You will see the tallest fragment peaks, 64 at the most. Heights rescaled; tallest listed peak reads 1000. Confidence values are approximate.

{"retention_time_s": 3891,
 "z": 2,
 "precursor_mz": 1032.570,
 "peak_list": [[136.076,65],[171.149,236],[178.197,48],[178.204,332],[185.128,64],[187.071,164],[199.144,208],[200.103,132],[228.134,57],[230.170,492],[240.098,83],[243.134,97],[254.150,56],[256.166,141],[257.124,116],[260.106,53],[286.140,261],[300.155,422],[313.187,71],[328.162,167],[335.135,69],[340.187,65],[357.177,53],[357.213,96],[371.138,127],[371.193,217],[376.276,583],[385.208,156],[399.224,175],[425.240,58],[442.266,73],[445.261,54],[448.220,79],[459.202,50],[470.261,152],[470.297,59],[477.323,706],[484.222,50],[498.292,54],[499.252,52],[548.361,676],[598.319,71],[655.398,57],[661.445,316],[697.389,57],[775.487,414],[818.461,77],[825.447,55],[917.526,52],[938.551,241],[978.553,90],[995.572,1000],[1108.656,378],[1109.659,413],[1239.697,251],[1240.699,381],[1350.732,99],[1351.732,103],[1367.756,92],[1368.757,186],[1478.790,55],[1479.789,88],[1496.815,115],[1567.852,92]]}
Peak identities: y1+ at 376.28, y2+ at 477.32, y3+ at 548.36, y4+ at 661.45, y5+ at 775.49, y6+ at 938.55, y7+ at 995.57, y8+ at 1108.66, y9+ at 1239.70, y10+ at 1367.76, b2+ at 199.14, b3+ at 256.17, b4+ at 385.21, b5+ at 498.29, b7+ at 697.39, b8+ at 825.45, y7-NH3+ at 978.55, y10-NH3+ at 1350.73, y11-NH3+ at 1478.79, a2+ at 171.15, a4+ at 357.21, a5+ at 470.30, internal LA at 185.13, internal GE at 187.07, internal AQ at 200.10, internal NL at 228.13, internal EL at 243.13, internal QQ at 257.12, internal QM at 260.11, internal VGE at 286.14, internal GEL at 300.16, internal LAQ at 313.19, internal AQQ at 328.16, internal GYN at 335.14, internal GELA at 371.19, internal VGEL at 399.22, internal IGYN at 448.22, internal AQQM at 459.20, Y immonium at 136.08, tag ion at 230.17, y8+ iso1 at 1109.66, y9+ iso1 at 1240.70, y10-NH3+ iso1 at 1351.73, y11-NH3+ iso1 at 1479.79
Candidate peptides:
#1 VVGELAQQMIGYNLATK[TMT6plex] (0.99)
PTMs: a TMT 6/10/11-plex tag on K17
Molecular formula: C89[13C]4H155N22[15N]O27S
Explained intensity: 84%
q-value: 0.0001
Species: Mus musculus
Residues whose order the peaks leave open: A6-Q7

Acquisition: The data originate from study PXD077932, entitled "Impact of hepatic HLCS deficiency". Organism of origin: Mus musculus. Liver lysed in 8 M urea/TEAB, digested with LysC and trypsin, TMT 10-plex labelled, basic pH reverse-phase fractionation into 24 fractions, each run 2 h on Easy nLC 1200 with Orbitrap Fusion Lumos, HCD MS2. The sample: run type: fraction series; material: liver; genotype: Hlcs floxed; time: 24 h fasted; tmt mix: eGFP-injected control and iCre-injected Hlcs liver knockout; fraction: 10. The enzyme used for digestion was trypsin. Instrument used: Orbitrap Fusion Lumos. Fragmentation used: HCD.